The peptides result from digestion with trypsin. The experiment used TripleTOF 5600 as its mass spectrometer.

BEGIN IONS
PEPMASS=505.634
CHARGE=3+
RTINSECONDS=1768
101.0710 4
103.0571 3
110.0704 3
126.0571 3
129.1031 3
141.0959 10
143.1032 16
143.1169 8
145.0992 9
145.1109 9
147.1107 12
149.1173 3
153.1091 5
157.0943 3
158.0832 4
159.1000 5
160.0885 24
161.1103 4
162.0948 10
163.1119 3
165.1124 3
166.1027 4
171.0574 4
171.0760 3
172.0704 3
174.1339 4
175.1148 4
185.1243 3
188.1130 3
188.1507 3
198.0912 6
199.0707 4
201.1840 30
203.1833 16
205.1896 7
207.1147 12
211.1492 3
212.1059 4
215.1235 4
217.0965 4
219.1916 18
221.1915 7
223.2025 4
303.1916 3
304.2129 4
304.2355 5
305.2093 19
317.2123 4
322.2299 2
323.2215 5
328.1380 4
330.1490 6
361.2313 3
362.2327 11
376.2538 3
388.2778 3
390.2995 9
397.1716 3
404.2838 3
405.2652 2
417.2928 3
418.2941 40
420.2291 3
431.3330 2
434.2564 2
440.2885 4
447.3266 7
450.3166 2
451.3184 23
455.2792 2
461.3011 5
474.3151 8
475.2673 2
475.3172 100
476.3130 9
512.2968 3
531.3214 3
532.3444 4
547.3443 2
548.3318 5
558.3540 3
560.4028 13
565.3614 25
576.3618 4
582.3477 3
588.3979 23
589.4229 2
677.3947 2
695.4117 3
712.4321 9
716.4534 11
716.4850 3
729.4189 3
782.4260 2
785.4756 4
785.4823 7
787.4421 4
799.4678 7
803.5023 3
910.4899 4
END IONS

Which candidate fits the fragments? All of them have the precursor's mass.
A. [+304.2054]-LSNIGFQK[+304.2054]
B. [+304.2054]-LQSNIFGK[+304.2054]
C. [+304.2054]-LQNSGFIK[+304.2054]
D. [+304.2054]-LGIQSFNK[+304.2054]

Pick D, [+304.2054]-LGIQSFNK[+304.2054]. Ion types: b and y; matched: 2 for A, 2 for B, 2 for C and 9 for D.

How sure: 90%
Fragment ions: 451.3184 y1 | 565.3614 y2 | 712.4321 y3 | 799.4678 y4 | 418.2941 b1 | 475.3172 b2 | 588.3979 b3 | 716.4534 b4 | 803.5023 b5 | 548.3318 y2-NH3 | 695.4117 y3-NH3 | 782.4260 y4-NH3 | 910.4899 y5-NH3 | 512.2968 y6-NH3^2 | 785.4823 b5-H2O | 390.2995 a1 | 447.3266 a2 | 560.4028 a3 | 101.0710 imm. Q